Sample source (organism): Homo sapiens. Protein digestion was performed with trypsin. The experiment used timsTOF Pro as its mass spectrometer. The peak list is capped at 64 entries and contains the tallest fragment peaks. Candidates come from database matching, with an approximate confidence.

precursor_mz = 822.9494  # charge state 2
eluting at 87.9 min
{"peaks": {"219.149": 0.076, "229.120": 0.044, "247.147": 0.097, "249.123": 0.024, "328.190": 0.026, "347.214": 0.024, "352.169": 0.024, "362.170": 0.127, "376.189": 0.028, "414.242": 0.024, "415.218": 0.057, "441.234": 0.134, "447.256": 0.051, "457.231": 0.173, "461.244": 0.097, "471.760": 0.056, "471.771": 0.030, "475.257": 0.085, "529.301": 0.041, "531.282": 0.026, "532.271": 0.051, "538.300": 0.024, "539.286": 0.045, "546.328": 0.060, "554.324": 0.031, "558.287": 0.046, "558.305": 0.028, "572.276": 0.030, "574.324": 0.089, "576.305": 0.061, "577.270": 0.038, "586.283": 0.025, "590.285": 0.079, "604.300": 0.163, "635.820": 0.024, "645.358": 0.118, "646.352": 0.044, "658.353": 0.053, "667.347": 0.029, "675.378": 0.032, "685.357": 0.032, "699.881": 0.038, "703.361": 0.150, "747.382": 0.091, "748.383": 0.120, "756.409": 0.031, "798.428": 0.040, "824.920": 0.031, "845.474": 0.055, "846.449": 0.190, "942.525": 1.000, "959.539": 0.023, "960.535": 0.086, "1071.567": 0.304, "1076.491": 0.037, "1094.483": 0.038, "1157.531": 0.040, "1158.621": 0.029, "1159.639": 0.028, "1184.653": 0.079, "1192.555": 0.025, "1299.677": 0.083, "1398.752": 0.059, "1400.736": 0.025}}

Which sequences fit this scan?
VFVDLEPTVIDEIR
Confidence: very high, 99%
Other possibilities: none in contention

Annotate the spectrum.
| m/z | ion |
|---|---|
| 219.149 | a2 |
| 229.120 | int DL |
| 247.147 | b2 |
| 362.170 | int FVD |
| 414.242 | y7-H2O++ |
| 441.234 | int LEPT |
| 457.231 | int VDLE |
| 461.244 | b4 |
| 471.771 | y8++ |
| 475.257 | int FVDL |
| 532.271 | y4 |
| 546.328 | a5 |
| 574.324 | b5 |
| 645.358 | y5 |
| 685.357 | b6-H2O |
| 699.881 | y12++ |
| 703.361 | b6 |
| 845.474 | y7 |
| 942.525 | y8 |
| 1071.567 | y9 |
| 1184.653 | y10 |
| 1299.677 | y11 |
| 1398.752 | y12 |